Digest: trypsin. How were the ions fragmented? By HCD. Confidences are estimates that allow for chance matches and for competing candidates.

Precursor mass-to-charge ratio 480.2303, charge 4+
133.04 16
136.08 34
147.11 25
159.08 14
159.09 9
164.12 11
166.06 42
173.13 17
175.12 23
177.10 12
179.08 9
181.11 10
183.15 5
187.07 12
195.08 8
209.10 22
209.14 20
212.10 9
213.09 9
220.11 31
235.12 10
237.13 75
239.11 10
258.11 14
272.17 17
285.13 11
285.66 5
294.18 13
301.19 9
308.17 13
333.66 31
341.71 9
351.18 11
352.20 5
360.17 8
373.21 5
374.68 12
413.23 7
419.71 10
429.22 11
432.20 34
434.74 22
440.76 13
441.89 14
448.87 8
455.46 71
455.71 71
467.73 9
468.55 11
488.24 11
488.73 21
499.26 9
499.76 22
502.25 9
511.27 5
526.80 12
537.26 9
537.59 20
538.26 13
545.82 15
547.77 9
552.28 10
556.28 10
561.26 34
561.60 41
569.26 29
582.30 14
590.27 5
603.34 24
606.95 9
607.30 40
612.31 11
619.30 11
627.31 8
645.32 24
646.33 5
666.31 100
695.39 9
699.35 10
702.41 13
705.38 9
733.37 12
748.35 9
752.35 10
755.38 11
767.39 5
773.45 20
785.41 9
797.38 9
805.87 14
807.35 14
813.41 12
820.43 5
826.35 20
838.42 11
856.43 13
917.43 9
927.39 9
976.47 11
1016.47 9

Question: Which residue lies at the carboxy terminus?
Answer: Arginine (R).

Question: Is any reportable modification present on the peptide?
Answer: Yes, it has carbamidomethylation on C11 and carbamidomethylation on C14.

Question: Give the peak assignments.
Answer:
mz,ion
133.04,imm(C(cam))
175.12,y1
209.14,a2
237.13,b2
272.17,y2
285.13,y4++
308.17,b3
333.66,y5++
432.20,y3
455.46,y15++++
455.71,y15++++ isotope
537.59,y13+++
538.26,b10-NH3++
561.26,y14+++
561.60,y14+++ isotope
569.26,y4
606.95,y15+++
666.31,y5
805.87,y13++
826.35,y6
927.39,y7

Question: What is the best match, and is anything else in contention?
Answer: VHAPREGPFTC[Carbamidomethyl]PHC[Carbamidomethyl]PR
Match confidence: 0.99